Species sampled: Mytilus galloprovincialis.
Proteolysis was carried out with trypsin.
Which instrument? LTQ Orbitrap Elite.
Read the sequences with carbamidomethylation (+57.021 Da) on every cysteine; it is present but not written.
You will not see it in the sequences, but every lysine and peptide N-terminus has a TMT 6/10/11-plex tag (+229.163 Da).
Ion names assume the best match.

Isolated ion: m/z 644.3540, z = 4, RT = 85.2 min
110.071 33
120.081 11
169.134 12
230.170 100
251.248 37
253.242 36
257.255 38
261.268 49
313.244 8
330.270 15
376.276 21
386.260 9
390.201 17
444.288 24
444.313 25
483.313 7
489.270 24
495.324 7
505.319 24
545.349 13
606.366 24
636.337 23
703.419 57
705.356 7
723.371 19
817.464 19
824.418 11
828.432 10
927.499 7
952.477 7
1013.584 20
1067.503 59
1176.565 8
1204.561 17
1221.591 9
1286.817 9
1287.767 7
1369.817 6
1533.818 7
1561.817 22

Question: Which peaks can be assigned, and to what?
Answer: 376.276 -> y1 +K; 505.319 -> y2 +E; 606.366 -> y3 +T; 703.419 -> y4 +P; 817.464 -> y5 +N; 1013.584 -> y7 +PV; 390.201 -> b1 +C; 489.270 -> b2 +V; 636.337 -> b3 +F; 723.371 -> b4 +S; 824.418 -> b5 +T; 952.477 -> b6 +Q; 1067.503 -> b7 +D; 1204.561 -> b8 +H; 1561.817 -> b9 +K; 705.356 -> b4-H2O; 927.499 -> b12-H2O++; 1176.565 -> a8; 1533.818 -> a9; 495.324 -> internal HK; 110.071 -> immonium H; 120.081 -> immonium F; 230.170 -> tag ion

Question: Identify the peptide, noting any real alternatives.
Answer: CVFSTQDHKPVNPTEK - 0.99

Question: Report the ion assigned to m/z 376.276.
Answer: What appears at m/z 376.276 is y1, namely the last residue (K), charge 1+.

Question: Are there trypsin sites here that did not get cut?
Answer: Missed cleavages: none.

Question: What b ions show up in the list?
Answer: b1, b2, b3, b4, b5, b6, b7, b8 and b9.

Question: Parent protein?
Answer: Protein phosphatase 1B (MGAL_10B087211, A0A8B6FGQ8), residues 164 to 179.